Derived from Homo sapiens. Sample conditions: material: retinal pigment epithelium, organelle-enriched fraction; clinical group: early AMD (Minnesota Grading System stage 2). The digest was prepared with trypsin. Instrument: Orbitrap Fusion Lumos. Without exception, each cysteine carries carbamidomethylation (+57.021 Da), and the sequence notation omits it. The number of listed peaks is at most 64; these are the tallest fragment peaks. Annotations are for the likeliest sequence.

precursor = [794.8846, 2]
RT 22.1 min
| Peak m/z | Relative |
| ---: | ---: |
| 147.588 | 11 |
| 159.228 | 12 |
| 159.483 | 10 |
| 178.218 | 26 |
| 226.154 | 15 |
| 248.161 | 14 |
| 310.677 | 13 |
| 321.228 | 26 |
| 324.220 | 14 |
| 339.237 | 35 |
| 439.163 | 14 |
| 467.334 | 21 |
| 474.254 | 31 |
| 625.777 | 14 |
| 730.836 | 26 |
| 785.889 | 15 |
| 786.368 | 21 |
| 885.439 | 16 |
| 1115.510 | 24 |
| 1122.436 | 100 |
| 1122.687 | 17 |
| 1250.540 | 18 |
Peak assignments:
- y2 +TK, 248.161
- y4 +PE, 474.254
- y9, 1122.436
- y10 +K, 1250.540
- y10²⁺, 625.777
- y12²⁺ +PL, 730.836
- b2 +KP, 226.154
- b3 +L, 339.237
- b4 +K, 467.334
- b9, 1115.510
- b3-H2O, 321.228
- prec-H2O²⁺, 785.889
- prec-NH3²⁺, 786.368
Peptide call: KPLKPCCACPETK, 0.99
Elemental formula: C66H113N19O20S3 | Calculated monoisotopic mass: 1587.7571 Da | Precursor error: -1.6 ppm | Share of listed intensity explained: 73% | Bonds covered: 6 of 12 | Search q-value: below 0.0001 | From protein: Cytochrome c oxidase copper chaperone (COX17, Q14061) | Position in protein: 18-30 | Measured neutral mass: 1587.755 Da